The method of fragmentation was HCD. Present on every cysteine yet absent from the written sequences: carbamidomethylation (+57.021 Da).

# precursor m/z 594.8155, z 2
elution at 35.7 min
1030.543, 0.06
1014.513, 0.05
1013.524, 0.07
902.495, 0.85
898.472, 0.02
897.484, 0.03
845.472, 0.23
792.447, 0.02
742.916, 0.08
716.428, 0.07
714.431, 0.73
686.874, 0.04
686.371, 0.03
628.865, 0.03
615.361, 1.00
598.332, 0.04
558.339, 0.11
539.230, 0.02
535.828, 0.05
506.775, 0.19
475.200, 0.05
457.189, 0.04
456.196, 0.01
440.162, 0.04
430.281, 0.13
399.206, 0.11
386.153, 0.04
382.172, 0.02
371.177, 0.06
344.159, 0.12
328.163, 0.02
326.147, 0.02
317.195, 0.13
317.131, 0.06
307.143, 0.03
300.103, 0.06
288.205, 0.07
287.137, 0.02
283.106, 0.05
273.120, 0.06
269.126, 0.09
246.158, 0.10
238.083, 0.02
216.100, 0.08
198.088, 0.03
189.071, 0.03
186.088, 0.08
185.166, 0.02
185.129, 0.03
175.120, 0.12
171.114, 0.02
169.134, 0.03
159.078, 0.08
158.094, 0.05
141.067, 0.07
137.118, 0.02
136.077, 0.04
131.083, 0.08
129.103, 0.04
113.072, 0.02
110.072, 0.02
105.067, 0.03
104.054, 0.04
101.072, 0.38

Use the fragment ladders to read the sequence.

The precursor appears at m/z 594.8155 with charge 2+; its neutral mass is 1187.616 Da.

y series | from C-terminus | start H2O + H+ (19.018):
y1 175.120: +156.102 = R
y2 246.158: +71.038 = A
y3 317.195: +71.037 = A
y4 430.281: +113.086 = L/I
y5 558.339: +128.058 = Q
y6 615.361: +57.022 = G
y7 714.431: +99.070 = V
y8 845.472: +131.041 = M
y9 902.495: +57.023 = G
From the final y ion to the whole peptide (MH+): 286.13 = unidentified residues

b ions, from the N-terminus, starting at a proton (1.007):
b2 159.078: +158.071 = possibly A + S, or G + T
b3 287.137: +128.059 = Q
b4 344.159: +57.022 = G
b5 475.200: +131.041 = M
b? 1014.513: +539.313 = unidentified residues
Last b -> MH+ - H2O (whole peptide): 156.10 = R

Together the steps give <gap 158.071>QGMVGQLAAR, with each open stretch written as its mass. L is written for L/I.

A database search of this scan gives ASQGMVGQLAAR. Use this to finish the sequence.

158.071 Da is AS, whose residues add up to 158.069.
Peptide mass: 1187.608 Da (calculated).

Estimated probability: 0.99
What each peak is: y6 615.361; y9 902.495; y7 714.431; Q immonium 101.072; y8 845.472; y4 430.281; y3 317.195; b4 344.159; y1 175.120; y5 558.339; y2 246.158; b3-H2O 269.126; int SQ 216.100; int QG 186.088; a2 131.083; b2 159.078; b2-H2O 141.067; y10-NH3 1013.524; int SQG 273.120; int QGM 317.131; b5 475.200; b11 1014.513; y1-NH3 158.094; y6-NH3 598.332; M immonium 104.054; b5-H2O 457.189; int SQ-H2O 198.088; int GM 189.071; int LA 185.129; b4-H2O 326.147; b3 287.137